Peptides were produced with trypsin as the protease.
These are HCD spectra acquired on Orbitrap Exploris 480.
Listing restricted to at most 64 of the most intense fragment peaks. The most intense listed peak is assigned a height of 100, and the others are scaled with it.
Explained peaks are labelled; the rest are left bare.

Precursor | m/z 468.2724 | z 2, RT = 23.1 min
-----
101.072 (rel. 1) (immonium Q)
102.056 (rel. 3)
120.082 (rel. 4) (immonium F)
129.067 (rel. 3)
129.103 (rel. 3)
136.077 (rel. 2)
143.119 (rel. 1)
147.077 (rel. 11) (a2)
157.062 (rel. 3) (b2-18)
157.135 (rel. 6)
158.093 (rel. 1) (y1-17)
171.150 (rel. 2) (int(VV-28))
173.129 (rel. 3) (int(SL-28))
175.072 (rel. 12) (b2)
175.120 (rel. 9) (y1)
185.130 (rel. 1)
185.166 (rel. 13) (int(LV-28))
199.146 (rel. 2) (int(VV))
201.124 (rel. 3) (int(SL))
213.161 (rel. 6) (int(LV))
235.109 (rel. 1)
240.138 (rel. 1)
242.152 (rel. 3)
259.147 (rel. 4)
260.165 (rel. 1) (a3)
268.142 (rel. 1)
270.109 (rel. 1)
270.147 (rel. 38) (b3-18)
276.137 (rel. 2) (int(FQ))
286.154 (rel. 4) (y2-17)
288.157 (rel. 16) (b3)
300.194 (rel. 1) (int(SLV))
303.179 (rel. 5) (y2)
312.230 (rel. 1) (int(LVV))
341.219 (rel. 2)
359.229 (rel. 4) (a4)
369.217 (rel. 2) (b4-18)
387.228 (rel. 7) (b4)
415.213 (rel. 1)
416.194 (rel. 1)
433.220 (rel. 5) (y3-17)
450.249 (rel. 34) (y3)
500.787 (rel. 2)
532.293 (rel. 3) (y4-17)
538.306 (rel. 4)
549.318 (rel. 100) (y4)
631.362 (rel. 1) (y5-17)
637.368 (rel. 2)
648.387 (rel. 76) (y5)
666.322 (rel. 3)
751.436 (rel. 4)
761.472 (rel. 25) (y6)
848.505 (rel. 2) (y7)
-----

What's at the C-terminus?
It is arginine (R).

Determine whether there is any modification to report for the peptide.
None to report.

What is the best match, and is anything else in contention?
1) SSLVVFQR (99%)

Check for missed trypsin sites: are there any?
Missed sites: 0.

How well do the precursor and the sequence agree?
We calculate m/z 468.2691, so the error is +7.1 ppm.